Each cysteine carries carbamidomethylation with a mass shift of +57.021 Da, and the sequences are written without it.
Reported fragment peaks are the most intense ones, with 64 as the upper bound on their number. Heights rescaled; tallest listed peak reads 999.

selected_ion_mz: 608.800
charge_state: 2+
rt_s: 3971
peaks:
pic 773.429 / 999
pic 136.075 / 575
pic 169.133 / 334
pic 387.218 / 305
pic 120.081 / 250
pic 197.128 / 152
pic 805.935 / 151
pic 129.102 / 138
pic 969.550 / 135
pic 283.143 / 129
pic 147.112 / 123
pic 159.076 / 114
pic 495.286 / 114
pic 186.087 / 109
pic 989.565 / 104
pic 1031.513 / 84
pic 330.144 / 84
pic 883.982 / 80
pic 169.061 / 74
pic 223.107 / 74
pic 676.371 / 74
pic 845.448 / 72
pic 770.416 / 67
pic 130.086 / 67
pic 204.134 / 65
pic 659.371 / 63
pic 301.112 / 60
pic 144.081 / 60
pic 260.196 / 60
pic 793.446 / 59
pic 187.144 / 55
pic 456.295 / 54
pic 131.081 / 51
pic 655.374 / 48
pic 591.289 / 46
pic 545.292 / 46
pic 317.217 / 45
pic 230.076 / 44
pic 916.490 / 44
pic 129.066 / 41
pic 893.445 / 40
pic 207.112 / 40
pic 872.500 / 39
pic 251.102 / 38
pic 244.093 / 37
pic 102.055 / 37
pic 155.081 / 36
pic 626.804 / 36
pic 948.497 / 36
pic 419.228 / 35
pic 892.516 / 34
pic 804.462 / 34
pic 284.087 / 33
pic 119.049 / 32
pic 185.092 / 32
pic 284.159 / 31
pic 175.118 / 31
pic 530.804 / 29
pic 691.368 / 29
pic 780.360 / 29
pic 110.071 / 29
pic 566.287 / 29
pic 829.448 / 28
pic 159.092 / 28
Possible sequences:
  GQDAWNEVLGK - high
Modifications: none | Chemical formula: C53H81N15O18 | Calculated mass: 1215.5884 Da | Cleavages seen: 7 of 10 | Observed mass: 1215.585 Da
Peak identities:
m/z 147.112: y1
m/z 204.134: y2
m/z 317.217: y3
m/z 659.371: y6
m/z 845.448: y7
m/z 916.490: y8
m/z 1031.513: y9
m/z 186.087: b2
m/z 301.112: b3
m/z 129.102: y1-H2O
m/z 130.086: y1-NH3
m/z 169.061: b2-NH3
m/z 284.087: b3-NH3
m/z 102.055: Imm-E
m/z 159.092: Imm-W

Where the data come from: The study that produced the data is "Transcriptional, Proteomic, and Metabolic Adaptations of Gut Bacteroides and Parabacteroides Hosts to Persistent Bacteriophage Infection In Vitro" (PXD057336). Digested with trypsin. How were the spectra acquired? On Orbitrap Exploris 480, using HCD.